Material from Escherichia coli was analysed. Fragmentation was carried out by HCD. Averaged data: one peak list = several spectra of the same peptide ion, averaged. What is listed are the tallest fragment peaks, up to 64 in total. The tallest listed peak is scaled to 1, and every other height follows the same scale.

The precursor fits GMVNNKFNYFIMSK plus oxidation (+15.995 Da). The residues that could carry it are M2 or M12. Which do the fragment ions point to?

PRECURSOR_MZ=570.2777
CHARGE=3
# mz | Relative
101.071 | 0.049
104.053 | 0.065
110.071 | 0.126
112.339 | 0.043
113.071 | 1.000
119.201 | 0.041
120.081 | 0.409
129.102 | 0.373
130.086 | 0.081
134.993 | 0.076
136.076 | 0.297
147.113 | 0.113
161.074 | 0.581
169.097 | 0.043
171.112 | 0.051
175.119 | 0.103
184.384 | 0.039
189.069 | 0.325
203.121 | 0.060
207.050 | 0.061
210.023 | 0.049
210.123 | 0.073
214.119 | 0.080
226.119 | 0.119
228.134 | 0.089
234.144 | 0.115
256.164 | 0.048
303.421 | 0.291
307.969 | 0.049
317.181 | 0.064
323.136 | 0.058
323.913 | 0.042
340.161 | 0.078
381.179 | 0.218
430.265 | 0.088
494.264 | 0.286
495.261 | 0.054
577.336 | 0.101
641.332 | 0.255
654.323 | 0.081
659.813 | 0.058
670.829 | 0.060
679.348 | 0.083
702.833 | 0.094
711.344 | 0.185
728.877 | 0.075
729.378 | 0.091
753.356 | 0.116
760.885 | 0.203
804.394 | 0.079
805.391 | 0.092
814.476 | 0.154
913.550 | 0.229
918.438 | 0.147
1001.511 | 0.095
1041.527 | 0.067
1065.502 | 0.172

The signal assigned to b2 at 189.069, y4 at 494.264 and y5 at 641.332 is compatible with M12 and not with M2. M12 is the site: GMVNNKFNYFIM[Oxidation]SK.

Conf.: 99%
Annotation:
a2 161.074
imm(F) 120.081
y1-H2O 129.102
b2 189.069
imm(Y) 136.076
y4 494.264
y5 641.332
y3 381.179
y12 2+ 760.885
y11 2+ 711.344
y8 1065.502
y7 918.438
y2 234.144
y1 147.113
y5-CH4SO 577.336
y8-CH4SO 1001.511
y11-NH3 2+ 702.833
y12-CH4SO 2+ 13C 729.378
y4-CH4SO 430.265
y11-CH4SO 2+ 679.348
y10 2+ 654.323
y1-NH3 130.086
int. VN 214.119
y6 804.394
y12-CH4SO 2+ 728.877
imm(M) 104.053
y3-CH4SO 317.181
y4 13C 495.261